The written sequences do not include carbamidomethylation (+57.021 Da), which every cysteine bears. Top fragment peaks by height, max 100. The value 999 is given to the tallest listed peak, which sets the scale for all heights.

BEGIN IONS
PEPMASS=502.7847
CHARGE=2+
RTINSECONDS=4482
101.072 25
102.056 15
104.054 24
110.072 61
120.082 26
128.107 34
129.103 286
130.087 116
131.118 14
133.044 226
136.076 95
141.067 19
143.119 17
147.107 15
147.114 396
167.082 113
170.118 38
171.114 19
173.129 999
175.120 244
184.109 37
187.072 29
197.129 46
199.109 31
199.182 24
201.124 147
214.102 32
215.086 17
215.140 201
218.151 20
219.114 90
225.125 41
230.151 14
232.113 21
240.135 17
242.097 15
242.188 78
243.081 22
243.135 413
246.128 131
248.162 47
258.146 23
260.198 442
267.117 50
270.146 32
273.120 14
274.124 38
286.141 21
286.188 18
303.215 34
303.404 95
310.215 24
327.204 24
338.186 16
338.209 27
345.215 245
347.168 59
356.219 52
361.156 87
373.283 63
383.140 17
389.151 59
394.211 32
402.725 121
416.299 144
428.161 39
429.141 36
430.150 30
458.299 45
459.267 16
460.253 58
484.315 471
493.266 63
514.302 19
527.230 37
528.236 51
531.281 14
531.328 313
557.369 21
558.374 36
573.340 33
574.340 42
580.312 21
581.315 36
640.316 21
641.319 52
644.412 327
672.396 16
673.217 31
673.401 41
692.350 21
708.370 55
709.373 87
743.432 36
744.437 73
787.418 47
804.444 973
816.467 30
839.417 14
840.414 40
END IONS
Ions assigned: y1 (175.120), y2 (303.215), y3 (416.299), y4 (531.328), y5 (644.412), y6 (804.444), y6^2 (402.725), y7^2 (459.267), b2 (201.124), b3 (361.156), y2-17 (286.188), y4-17 (514.302), y6-17 (787.418), y6-17^2 (394.211), a2 (173.129), internal CID (389.151), imm. C(cam) (133.044)
Likeliest peptide: SICIDIKR, very strong, 99%
Molecular formula: C42H77N13O13S | Precursor mass error: +6.4 ppm | Intensity explained: 41% | Bond coverage: 7 of 7 | From protein: LP04613p (Dmel\CG10877, Q9VDL4) | Protein positions: 115-122 | Protein's organism: Drosophila melanogaster | Observed mass: 1003.555 Da | Order not fixed by the main ion series: none
Probable co-eluting peptide: QMADVLPTK, 2+, precursor 501.77. Ions: y1 (147.114), y2 (248.162), y3 (345.215), y4 (458.299), y5 (557.369), y6 (672.396), y7 (743.432)

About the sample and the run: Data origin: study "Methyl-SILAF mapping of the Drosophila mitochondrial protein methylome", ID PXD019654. Derived from Drosophila melanogaster. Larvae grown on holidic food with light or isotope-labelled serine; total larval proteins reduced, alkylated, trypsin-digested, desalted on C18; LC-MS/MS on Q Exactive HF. Protease for the digest: trypsin. Fragmentation mode: HCD.